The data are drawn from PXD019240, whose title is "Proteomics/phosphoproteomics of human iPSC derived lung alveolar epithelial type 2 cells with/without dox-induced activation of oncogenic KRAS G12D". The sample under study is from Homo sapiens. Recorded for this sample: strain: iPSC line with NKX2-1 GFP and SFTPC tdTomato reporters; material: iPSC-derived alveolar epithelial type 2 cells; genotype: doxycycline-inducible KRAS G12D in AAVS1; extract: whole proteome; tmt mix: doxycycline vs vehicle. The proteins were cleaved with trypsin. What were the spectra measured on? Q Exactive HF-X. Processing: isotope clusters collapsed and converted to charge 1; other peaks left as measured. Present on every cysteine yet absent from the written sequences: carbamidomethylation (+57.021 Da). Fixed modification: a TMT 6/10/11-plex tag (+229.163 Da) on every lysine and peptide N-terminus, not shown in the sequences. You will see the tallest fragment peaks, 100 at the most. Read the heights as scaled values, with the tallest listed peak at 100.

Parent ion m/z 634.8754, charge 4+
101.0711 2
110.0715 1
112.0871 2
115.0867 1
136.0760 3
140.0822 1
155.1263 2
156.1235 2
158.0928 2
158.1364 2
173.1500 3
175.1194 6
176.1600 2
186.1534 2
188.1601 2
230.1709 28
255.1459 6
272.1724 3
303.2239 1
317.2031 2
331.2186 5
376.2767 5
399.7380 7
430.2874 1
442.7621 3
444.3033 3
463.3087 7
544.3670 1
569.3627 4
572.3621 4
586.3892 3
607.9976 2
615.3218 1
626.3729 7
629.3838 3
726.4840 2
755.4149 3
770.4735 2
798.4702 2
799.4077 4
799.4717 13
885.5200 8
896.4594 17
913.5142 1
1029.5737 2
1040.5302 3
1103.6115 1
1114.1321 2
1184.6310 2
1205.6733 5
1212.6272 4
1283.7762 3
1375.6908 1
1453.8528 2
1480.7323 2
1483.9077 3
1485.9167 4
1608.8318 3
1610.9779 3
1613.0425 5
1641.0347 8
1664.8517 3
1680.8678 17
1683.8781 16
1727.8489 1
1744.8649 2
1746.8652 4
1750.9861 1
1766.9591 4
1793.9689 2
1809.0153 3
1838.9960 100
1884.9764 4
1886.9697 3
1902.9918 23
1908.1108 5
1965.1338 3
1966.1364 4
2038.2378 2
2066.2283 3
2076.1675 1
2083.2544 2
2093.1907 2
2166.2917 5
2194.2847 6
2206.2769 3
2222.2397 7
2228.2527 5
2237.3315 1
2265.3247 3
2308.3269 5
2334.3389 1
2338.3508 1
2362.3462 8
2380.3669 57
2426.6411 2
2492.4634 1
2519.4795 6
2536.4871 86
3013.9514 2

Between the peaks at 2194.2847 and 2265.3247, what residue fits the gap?
The spacing of 71.0400 matches alanine (A), whose residue mass is 71.0371.

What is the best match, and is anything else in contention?
TLQGPAEKKPPSGSQAPR (very strong, 99%)

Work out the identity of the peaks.
y1 +R 175.1194, y2 +P 272.1724, y6 615.3218, y8 +PS 799.4077, y9 +P 896.4594, y11 +KK 1610.9779, y14 +PAE 1908.1108, y15 +G 1965.1338, y16 +Q 2093.1907, y17 +L 2206.2769, b1 +T 331.2186, b2 +L 444.3033, b3 +Q 572.3621, b4 +G 629.3838, b8 1283.7762, b9 +K 1641.0347, b14 2066.2283, b15 +Q 2194.2847, b16 +A 2265.3247, y1-NH3 158.0928, y2-NH3 255.1459, y16-NH3 2076.1675, a1 303.2239, a3 544.3670, a9 1613.0425, a14 2038.2378, a15 2166.2917, a16 2237.3315, p 2536.4871, imm Q 101.0711, imm R-NH3 112.0871, whole tag 230.1709, y15 isotope 1966.1364

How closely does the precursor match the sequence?
That is an error of -0.7 ppm, since the calculated m/z is 634.8758.

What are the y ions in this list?
y1, y2, y6, y8, y9, y11, y14, y15, y16 and y17.

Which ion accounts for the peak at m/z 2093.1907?
m/z 2093.1907: y16, the last 16 residues (QGPAEKKPPSGSQAPR), charge 1+.

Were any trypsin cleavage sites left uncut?
Missed cleavage count: 1; located after K8.